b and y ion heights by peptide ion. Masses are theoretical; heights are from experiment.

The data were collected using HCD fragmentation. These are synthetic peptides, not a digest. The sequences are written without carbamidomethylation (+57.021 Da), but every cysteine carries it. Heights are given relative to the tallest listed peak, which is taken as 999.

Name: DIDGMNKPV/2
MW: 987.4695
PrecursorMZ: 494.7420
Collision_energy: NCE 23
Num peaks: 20
118.086 6 y1
215.139 332 y2
229.118 493 b2
294.662 5 y5(2+)
323.173 6 y6(2+)
343.234 83 y3
344.145 118 b3
380.687 29 y7(2+)
387.676 10 b7(2+)
401.167 57 b4
436.203 9 b8(2+)
437.229 12 y8(2+)
457.277 129 y4
532.207 27 b5
588.317 58 y5
645.339 300 y6
646.250 18 b6
760.366 999 y7
774.345 34 b7
871.398 3 b8

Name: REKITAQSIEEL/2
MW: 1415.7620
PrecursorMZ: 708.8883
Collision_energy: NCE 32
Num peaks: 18
132.102 928 y1
261.145 220 y2
286.151 196 b2
390.187 164 y3
414.240 333 b7(2+)
414.246 333 b3
457.756 525 b8(2+)
503.271 66 y4
514.298 373 b9(2+)
527.330 436 b4
578.820 775 b10(2+)
628.378 256 b5
643.341 748 b11(2+)
699.415 391 b6
827.473 999 b7
914.505 519 b8
1027.589 919 b9
1156.632 867 b10

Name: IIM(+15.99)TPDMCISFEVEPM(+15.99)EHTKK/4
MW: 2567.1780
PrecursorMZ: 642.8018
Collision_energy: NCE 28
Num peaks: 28
147.113 103 y1
227.175 143 b2
275.208 31 y2
374.211 94 b3
376.255 39 y3
443.726 185 y7(2+)
464.227 82 y11(3+)
475.258 138 b4
493.238 22 y12(3+)
508.247 58 y8(2+)
530.933 35 y13(3+)
557.782 234 y9(2+)
584.276 115 y14(3+)
622.303 315 y10(2+)
627.956 34 y15(3+)
642.357 701 y5
687.338 248 b6
695.837 427 y11(2+)
698.650 41 y17(3+)
732.332 42 y18(3+)
739.353 999 y12(2+)
795.895 368 y13(2+)
818.379 148 b7
875.911 150 y14(2+)
886.445 284 y7
978.409 190 b8
1015.488 87 y8
1114.556 79 y9

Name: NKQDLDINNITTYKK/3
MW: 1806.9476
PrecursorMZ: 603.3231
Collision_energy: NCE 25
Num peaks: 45
147.113 111 y1
243.145 209 b2
243.619 6 b4(2+)
270.163 5 y4(2+)
275.208 65 y2
300.161 8 b5(2+)
320.687 39 y5(2+)
357.674 120 b6(2+)
371.204 90 b3
377.229 46 y6(2+)
414.217 58 b7(2+)
434.250 87 y7(2+)
438.271 70 y3
471.238 120 b8(2+)
486.231 108 b4
491.272 231 y8(2+)
528.259 381 b9(2+)
539.319 151 y4
547.814 413 y9(2+)
584.801 173 b10(2+)
599.315 104 b5
605.327 94 y10(2+)
635.325 38 b11(2+)
640.366 999 y5
661.869 88 y11(2+)
685.849 6 b12(2+)
714.342 565 b6
719.383 187 y12(2+)
753.451 190 y6
767.381 12 b13(2+)
783.412 464 y13(2+)
827.426 163 b7
831.428 24 b14(2+)
847.460 20 y14(2+)
867.493 171 y7
941.469 84 b8
981.536 161 y8
1055.512 147 b9
1094.620 20 y9
1168.596 6 b10
1209.647 16 y10
1269.643 5 b11
1322.731 3 y11
1370.691 5 b12
1533.754 6 b13

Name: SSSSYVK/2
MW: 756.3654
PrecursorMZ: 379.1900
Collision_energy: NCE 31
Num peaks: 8
147.113 894 y1
175.071 625 b2
246.181 726 y2
262.103 51 b3
409.245 329 y3
496.277 406 y4
583.309 999 y5
670.341 449 y6

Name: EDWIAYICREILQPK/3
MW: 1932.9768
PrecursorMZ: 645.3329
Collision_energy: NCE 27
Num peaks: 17
244.166 78 y2
245.077 42 b2
372.224 8 y3
431.156 70 b3
442.272 10 y7(2+)
485.308 12 y4
522.287 48 y8(2+)
544.240 15 b4
578.829 125 y9(2+)
598.392 4 y5
615.277 8 b5
660.361 356 y10(2+)
695.879 999 y11(2+)
727.435 3 y6
752.421 325 y12(2+)
845.461 182 y13(2+)
902.974 33 y14(2+)

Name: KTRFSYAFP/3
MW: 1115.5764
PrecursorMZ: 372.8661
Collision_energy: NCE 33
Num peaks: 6
116.071 999 y1
392.211 48 b6(2+)
427.730 38 b7(2+)
620.352 54 b5
783.415 77 b6
854.452 172 b7

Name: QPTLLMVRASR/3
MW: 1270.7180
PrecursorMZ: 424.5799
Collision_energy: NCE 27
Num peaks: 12
175.119 39 y1
226.119 8 b2
245.148 16 y4(2+)
294.682 65 y5(2+)
333.188 19 y3
360.203 460 y6(2+)
416.745 999 y7(2+)
473.287 362 y8(2+)
523.811 864 y9(2+)
549.310 20 b10(2+)
572.337 64 y10(2+)
719.398 5 y6